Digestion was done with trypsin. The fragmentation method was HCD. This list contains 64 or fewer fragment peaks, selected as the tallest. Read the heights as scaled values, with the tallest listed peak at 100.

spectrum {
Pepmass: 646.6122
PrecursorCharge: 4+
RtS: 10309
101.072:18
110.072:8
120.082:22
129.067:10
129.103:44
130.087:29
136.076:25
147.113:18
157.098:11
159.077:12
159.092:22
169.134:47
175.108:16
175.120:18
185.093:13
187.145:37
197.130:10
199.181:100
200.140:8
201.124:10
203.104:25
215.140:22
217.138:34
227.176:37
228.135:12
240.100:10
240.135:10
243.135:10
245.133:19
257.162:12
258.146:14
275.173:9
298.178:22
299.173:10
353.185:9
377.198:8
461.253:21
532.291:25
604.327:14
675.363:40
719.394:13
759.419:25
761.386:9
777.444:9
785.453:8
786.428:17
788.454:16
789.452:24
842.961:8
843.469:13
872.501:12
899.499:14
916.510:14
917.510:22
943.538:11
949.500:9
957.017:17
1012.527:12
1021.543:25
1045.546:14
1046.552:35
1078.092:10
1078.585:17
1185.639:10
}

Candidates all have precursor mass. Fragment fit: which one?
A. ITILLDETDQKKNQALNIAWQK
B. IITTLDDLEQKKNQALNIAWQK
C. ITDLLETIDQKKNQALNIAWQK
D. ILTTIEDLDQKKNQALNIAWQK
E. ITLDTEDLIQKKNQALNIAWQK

Chosen: D (ILTTIEDLDQKKNQALNIAWQK). How many b and y ions match? 12 for A, 13 for B, 13 for C, 15 for D and 10 for E.

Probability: 0.99
Identified fragments:
mz,ion
199.181,a2
129.103,y1-H2O
227.176,b2
130.087,y1-NH3
1021.543,y17++
759.419,y6
532.291,y4
159.092,immonium W
461.253,y3
101.072,immonium Q
147.113,y1
786.428,b7
957.017,y16++
1078.585,y18++ isotope
258.146,y2-NH3
843.469,y14++ isotope
257.162,y2-H2O
1012.527,y17-H2O++
872.501,y7
943.538,y8
299.173,internal ALN
1185.639,y10
1078.092,y18++
275.173,y2
785.453,y13++
842.961,y14++